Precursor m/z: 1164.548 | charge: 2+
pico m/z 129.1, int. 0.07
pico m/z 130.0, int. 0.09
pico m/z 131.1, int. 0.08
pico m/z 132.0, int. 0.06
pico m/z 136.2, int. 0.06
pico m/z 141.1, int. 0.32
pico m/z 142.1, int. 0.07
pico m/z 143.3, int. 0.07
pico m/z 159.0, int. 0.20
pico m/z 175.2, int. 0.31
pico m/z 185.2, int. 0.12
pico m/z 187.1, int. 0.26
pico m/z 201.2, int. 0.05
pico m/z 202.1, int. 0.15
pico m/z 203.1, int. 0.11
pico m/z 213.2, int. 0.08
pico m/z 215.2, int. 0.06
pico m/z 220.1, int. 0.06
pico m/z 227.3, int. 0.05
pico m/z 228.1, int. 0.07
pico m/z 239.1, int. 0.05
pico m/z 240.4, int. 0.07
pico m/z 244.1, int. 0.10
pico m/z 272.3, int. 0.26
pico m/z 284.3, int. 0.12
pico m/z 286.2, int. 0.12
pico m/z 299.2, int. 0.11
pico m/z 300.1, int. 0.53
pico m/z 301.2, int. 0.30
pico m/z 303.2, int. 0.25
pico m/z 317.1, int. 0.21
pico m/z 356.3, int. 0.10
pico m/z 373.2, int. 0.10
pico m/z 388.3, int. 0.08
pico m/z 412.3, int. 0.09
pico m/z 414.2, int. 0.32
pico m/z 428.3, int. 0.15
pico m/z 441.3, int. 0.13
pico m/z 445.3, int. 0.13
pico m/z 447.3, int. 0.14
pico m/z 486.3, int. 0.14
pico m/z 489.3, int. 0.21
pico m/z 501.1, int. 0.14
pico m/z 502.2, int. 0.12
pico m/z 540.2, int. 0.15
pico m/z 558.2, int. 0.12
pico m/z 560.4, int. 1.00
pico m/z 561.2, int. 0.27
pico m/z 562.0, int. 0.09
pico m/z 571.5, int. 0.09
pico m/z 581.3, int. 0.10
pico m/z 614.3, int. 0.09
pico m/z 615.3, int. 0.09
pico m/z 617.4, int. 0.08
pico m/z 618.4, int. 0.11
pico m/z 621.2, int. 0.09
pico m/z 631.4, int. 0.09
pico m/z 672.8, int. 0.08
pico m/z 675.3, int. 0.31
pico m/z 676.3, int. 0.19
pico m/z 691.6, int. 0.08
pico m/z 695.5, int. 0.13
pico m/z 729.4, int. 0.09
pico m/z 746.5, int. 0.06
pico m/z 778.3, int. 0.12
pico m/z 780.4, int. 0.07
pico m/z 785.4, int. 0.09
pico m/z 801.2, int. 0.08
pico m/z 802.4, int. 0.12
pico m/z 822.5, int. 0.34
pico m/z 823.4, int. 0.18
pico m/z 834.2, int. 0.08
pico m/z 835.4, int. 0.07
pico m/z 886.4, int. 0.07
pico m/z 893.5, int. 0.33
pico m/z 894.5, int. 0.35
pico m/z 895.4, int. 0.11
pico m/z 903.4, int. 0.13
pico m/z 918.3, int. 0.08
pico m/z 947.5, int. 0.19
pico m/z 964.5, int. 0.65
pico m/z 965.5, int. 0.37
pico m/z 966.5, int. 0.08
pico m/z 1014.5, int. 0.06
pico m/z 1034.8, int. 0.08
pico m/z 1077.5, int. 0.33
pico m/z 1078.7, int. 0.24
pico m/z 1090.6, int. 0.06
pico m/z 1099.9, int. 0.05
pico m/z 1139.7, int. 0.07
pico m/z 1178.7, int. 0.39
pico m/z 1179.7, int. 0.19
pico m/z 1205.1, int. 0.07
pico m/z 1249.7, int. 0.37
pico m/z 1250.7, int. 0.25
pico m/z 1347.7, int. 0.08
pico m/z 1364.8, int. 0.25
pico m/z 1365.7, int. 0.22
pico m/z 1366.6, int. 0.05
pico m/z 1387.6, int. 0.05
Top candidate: LWNSDQGYDATLAAFDASVQR
Chance of being right: 99%
Modified residues: none
Elemental formula: C102H150N28O35
Cleavages seen: 15 of 20
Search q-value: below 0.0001
Measured neutral mass: 2327.081 Da
Labelled peaks:
ion	m/z
Imm-Y	136.2
Imm-W	159.0
y1	175.2
a2	272.3
y2-17	286.2
b2	300.1
y2	303.2
b3	414.2
y4	489.3
b4	501.1
y5	560.4
y5 iso1	561.2
y6	675.3
y7	822.5
y7 iso1	823.4
y8	893.5
y9-17 or b8-17	947.5
y9	964.5
y9 iso1	965.5
y10	1077.5
y11	1178.7
y11 iso1	1179.7
y12	1249.7
y12 iso1	1250.7
y13-17	1347.7
y13	1364.8
y13 iso1	1365.7

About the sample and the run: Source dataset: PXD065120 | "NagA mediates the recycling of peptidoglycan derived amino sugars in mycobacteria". Organism: Mycolicibacterium smegmatis. Sample conditions: material: whole cells; medium: Middlebrook 7H9; time: mid-exponential phase (OD600 0.8); genotype: wild type. The proteins were cleaved with trypsin. Instrument of acquisition: Orbitrap Fusion. Fragment tolerance: 0.5 m/z.